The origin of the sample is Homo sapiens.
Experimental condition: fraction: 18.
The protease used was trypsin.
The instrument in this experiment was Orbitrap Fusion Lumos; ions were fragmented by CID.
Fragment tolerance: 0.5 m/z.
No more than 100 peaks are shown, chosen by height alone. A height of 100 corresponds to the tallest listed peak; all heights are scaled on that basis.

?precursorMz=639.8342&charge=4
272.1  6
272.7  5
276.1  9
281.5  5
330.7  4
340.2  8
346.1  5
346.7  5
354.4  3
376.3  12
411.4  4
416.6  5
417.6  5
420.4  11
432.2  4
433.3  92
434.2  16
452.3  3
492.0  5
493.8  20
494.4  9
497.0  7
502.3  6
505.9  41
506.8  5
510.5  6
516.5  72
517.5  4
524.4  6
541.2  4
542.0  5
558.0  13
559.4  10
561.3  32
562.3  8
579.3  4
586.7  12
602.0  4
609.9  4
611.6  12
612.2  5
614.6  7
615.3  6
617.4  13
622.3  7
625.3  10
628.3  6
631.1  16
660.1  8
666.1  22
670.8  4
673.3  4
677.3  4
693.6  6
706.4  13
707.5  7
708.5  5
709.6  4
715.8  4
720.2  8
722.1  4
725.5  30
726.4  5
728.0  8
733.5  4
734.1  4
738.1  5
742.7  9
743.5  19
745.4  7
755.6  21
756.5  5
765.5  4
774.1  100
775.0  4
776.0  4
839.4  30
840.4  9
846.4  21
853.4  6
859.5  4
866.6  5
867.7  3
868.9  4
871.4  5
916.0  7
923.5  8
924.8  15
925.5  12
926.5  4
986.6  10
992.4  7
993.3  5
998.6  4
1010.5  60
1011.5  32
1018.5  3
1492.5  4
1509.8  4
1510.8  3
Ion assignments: 376.3 [y1] | 433.3 [y2] | 434.2 [y2 iso1] | 505.9 [b7(2+)] | 559.4 [b3] | 561.3 [y3] | 562.3 [y3 iso1] | 706.4 [b4] | 707.5 [b4 iso1] | 720.2 [b11(2+)] | 725.5 [y11(2+)] | 755.6 [b12(2+)] | 774.1 [y12(2+)] | 846.4 [y14(2+)] | 866.6 [b5] | 867.7 [b5 iso1] | 923.5 [b6] | 924.8 [b15(2+)] | 992.4 [b7-H2O] | 993.3 [b7-H2O iso1] | 998.6 [b16(2+)] | 1010.5 [b7] | 1011.5 [b7 iso1] | 1509.8 [b12] | 1510.8 [b12 iso1]
Sequences that fit:
1) (+229.16)-LDTFC(+57.02)GSPPYAAPELFQGK(+229.16) (confidence 99%)
Mods: a TMT 6/10/11-plex tag on the N-terminus, carbamidomethylation on C5 and a TMT 6/10/11-plex tag on K19 | Theoretical neutral mass: 2555.3136 Da | Backbone bonds with an ion: 12 of 18 | Neutral mass: 2555.308 Da | Order taken from the database: L1-T3, P9-A11, P13-L15